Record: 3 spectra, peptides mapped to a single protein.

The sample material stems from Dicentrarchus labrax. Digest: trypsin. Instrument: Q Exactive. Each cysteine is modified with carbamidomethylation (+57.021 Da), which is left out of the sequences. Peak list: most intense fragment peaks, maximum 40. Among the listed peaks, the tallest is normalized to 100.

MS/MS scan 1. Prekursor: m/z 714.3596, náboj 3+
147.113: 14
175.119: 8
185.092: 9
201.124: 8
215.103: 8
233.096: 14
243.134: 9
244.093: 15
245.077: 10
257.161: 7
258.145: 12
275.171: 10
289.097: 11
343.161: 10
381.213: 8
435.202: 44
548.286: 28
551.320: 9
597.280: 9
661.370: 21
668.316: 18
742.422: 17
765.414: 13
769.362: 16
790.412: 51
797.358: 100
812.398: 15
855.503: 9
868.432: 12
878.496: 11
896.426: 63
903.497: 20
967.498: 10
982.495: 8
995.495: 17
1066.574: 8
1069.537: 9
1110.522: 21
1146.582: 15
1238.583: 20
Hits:
1) RYYGGAEVVDQIELLCQK: 0.99
Explained peaks: 147.113 y1; 275.171 y2; 435.202 y3; 548.286 y4; 661.370 y5; 790.412 y6; 903.497 y7; 1146.582 y9; 597.280 b5; 668.316 b6; 797.358 b7; 896.426 b8; 995.495 b9; 1110.522 b10; 1238.583 b11; 257.161 y2-H2O; 258.145 y2-NH3; 769.362 a7; 868.432 a8; 967.498 a9; 215.103 int(VD); 243.134 int(IE); 244.093 int(DQ); 289.097 int(CQ); 343.161 int(VDQ)

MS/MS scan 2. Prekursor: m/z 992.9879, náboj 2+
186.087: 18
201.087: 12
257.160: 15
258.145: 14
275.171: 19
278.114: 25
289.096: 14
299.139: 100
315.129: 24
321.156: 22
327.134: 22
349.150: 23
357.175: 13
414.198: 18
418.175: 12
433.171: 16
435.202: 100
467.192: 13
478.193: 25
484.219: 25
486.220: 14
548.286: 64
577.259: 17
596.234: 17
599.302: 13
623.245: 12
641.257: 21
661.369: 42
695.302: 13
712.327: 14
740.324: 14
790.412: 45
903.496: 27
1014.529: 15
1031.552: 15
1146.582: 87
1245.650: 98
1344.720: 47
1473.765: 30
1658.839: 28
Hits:
1) YYGGAEVVDQIELLCQK: 0.99
Explained peaks: 275.171 y2; 435.202 y3; 548.286 y4; 661.369 y5; 790.412 y6; 903.496 y7; 1031.552 y8; 1146.582 y9; 1245.650 y10; 1344.720 y11; 1473.765 y12; 1658.839 y15; 327.134 b2; 641.257 b6; 740.324 b7; 257.160 y2-H2O; 258.145 y2-NH3; 418.175 y3-NH3; 1014.529 y8-NH3; 623.245 b6-H2O; 299.139 a2; 712.327 a7; 186.087 int(GGA); 201.087 int(AE); 278.114 int(YGG); 289.096 int(CQ); 315.129 int(GGAE); 349.150 int(YGGA); 357.175 int(DQI); 486.220 int(DQIE)

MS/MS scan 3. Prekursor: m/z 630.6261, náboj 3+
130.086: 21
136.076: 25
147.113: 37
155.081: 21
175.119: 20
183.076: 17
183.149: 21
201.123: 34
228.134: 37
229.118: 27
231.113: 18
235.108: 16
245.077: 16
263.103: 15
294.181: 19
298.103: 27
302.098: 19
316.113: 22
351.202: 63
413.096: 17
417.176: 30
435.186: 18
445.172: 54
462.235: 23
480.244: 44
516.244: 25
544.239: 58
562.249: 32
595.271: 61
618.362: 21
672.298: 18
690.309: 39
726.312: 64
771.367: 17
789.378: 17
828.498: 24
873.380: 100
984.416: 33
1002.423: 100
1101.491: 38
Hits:
1) EADFVQVVEFMDEGFK: 0.99
Explained peaks: 147.113 y1; 294.181 y2; 351.202 y3; 480.244 y4; 595.271 y5; 726.312 y6; 873.380 y7; 1002.423 y8; 1101.491 y9; 316.113 b3; 562.249 b5; 690.309 b6; 789.378 b7; 130.086 y1-NH3; 462.235 y4-H2O; 984.416 y8-H2O; 183.076 b2-H2O; 298.103 b3-H2O; 445.172 b4-H2O; 544.239 b5-H2O; 672.298 b6-H2O; 771.367 b7-H2O; 201.123 int(VE-CO); 228.134 int(VQ); 229.118 int(VE); 235.108 int(DF-CO); 245.077 int(DE); 263.103 int(DF); 302.098 int(DEG)

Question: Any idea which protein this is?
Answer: Serine hydroxymethyltransferase (SHMT2, E6ZF77).

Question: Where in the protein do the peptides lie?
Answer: RYYGGAEVVDQIELLCQK (114-131), YYGGAEVVDQIELLCQK (115-131), EADFVQVVEFMDEGFK (447-462).

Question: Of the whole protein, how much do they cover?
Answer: Sequence coverage is 7% (34 of 513 residues).